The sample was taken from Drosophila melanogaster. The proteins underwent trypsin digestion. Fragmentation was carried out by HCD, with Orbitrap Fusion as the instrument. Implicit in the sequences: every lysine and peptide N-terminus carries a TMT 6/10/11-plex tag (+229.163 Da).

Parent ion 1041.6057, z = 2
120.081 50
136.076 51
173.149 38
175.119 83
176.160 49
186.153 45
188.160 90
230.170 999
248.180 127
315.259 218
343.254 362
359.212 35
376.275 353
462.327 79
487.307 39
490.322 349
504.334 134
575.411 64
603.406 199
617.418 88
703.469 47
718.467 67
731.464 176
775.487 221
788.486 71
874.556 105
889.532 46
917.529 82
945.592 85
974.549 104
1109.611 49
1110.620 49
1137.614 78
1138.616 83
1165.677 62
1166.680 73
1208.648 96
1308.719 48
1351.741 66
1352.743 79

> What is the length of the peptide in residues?
15 residues.

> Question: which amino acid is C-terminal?
K, lysine.

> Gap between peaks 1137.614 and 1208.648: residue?
Measured gap 71.034 versus residue mass 71.037: a match to alanine (A).

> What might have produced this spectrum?
LFLQGEGYAVGTLQK (0.99)

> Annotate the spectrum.
cleaved tag (230.170), b1 (343.254), y1 (376.275), b2 (490.322), y5 (775.487), a1 (315.259), b3 (603.406), b4 (731.464), y2 (504.334), y6 (874.556), b7 (974.549), b9 (1208.648), y3 (617.418), y7 (945.592), b8+i (1138.616), b6 (917.529), a2 (462.327), y11+i (1352.743), b8 (1137.614), y9+i (1166.680), b5 (788.486), y4 (718.467), y11 (1351.741), a3 (575.411), y9 (1165.677), imm(Y) (136.076), imm(F) (120.081), a8+i (1110.620), a8 (1109.611), a4 (703.469), a6 (889.532), y2-NH3 (487.307)

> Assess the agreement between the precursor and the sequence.
With a calculated m/z of 1041.6036, the error comes to +2.0 ppm.

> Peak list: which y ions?
y1, y2, y3, y4, y5, y6, y7, y9 and y11.